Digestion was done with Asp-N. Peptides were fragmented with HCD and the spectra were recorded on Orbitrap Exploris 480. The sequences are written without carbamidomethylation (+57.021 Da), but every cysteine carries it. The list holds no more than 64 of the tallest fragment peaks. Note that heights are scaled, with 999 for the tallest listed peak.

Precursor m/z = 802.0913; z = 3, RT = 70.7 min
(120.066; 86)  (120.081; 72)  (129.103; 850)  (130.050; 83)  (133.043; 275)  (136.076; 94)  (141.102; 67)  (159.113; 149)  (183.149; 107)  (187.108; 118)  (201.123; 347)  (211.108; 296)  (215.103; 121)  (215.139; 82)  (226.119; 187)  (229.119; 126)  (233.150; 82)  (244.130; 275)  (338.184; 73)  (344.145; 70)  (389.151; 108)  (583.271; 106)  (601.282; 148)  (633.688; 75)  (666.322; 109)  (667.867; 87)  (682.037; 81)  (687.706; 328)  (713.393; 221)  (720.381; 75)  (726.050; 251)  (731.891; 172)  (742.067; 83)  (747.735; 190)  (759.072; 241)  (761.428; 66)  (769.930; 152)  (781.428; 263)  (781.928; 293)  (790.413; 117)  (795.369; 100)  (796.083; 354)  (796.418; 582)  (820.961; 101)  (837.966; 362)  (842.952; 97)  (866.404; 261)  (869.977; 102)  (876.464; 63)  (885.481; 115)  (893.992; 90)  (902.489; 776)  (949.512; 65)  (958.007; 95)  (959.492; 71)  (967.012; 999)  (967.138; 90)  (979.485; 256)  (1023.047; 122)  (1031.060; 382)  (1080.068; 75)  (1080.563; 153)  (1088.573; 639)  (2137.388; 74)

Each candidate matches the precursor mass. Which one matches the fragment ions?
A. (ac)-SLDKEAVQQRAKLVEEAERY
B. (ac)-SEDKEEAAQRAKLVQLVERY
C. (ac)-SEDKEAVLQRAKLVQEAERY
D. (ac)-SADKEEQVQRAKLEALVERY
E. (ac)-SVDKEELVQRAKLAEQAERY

The answer is E. The number of matched b and y ions is 2 for A, 2 for B, 3 for C, 2 for D and 20 for E.

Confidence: 0.99
Matched peaks: 130.05: b1, 136.08: imm. Y, 187.11: internal VD-CO, 201.12: a2, 211.11: b2-H2O, 215.10: internal VD, 229.12: b2, 244.13: internal DK, 338.18: y2, 344.15: b3, 583.27: b5-H2O, 601.28: b5, 666.32: y5, 667.87: y11²⁺, 687.71: y17³⁺, 713.39: b12²⁺, 726.05: y18³⁺, 731.89: y12²⁺, 759.07: y19³⁺, 761.43: b13-NH3²⁺, 769.93: b13²⁺, 781.43: y13²⁺, 781.93: y13²⁺ M+1, 795.37: y6, 796.08: precursor-H2O³⁺, 796.42: precursor-NH3³⁺, 837.97: y14²⁺, 866.40: y7, 869.98: b15²⁺, 902.49: y15²⁺, 958.01: y16-H2O²⁺, 967.01: y16²⁺, 979.49: y8, 1031.06: y17²⁺, 1080.07: y18-NH3²⁺, 1080.56: y18-NH3²⁺ M+1, 1088.57: y18²⁺